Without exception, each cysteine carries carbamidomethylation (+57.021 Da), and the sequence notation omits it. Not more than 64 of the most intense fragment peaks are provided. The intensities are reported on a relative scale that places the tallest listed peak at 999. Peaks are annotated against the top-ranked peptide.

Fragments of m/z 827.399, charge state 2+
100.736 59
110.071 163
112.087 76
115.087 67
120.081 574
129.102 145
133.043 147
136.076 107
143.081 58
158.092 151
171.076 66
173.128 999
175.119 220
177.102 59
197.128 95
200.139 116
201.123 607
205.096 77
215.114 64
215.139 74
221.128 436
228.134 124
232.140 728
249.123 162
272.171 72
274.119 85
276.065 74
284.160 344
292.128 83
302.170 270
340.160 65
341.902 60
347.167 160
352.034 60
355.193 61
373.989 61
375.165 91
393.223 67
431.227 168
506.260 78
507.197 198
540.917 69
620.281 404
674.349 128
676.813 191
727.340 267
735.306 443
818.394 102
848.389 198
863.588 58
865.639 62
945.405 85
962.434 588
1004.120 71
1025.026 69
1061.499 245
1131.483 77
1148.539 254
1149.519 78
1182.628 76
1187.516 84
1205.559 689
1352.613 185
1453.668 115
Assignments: 112.087 (imm R-NH3) | 120.081 (imm F) | 133.043 (imm C(cam)) | 158.092 (y1-NH3) | 173.128 (a2) | 175.119 (y1) | 177.102 (internal FG-CO) | 197.128 (internal LT-H2O) | 200.139 (internal NL-CO) | 201.123 (b2) | 205.096 (internal FG) | 215.114 (y2-NH3) | 215.139 (internal LT) | 221.128 (internal TF-CO) | 228.134 (internal NL) | 232.140 (y2) | 249.123 (internal TF) | 274.119 (internal LC) | 276.065 (internal CD) | 284.160 (b3-H2O) | 292.128 (internal FGS) | 302.170 (b3) | 347.167 (y3) | 431.227 (b4-H2O) | 506.260 (b5) | 507.197 (y4) | 620.281 (y5) | 674.349 (b7-H2O) | 676.813 (y12²⁺) | 727.340 (y13²⁺) | 735.306 (y6) | 818.394 (precursor-H2O²⁺) | 848.389 (y7) | 945.405 (y8-NH3) | 962.434 (y8) | 1061.499 (y9) | 1148.539 (y10) | 1205.559 (y11) | 1352.613 (y12) | 1453.668 (y13)
Sequences that fit:
1. SLTFGSVNLDLCDGR | very high, 99%
Modifications: only the fixed ones; Molecular formula: C69H112N20O25S; Monoisotopic mass: 1652.7828 Da; Backbone bonds with an ion: 13 of 14; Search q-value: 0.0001; Measured neutral mass: 1652.783 Da

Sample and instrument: The sample was sourced from Brugia malayi. Recorded for this sample: material: whole worms; time: adult male; treatment: PNGase F deglycosylation in 18O water; extract: total tryptic peptides (no enrichment). Enzyme: trypsin. Run on Q Exactive.